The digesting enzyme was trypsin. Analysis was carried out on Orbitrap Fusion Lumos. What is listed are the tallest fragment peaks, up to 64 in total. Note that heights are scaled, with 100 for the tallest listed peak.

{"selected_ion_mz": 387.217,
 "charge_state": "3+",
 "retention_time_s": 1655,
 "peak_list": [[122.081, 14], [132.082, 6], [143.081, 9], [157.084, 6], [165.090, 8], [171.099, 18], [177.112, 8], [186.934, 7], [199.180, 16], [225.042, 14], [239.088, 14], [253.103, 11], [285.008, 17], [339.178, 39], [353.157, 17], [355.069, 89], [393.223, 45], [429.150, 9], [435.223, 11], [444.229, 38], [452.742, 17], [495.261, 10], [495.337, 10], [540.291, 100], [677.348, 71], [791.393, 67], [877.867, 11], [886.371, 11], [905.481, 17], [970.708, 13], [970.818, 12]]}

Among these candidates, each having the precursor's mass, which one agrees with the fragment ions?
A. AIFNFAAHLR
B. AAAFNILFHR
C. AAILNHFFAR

Candidate C: AAILNHFFAR.

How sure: 0.99
Fragment assignments: 143.081 [b2] | 339.178 [y5²⁺] | 393.223 [y3] | 444.229 [y7-NH3²⁺] | 452.742 [y7²⁺] | 540.291 [y4] | 677.348 [y5] | 791.393 [y6]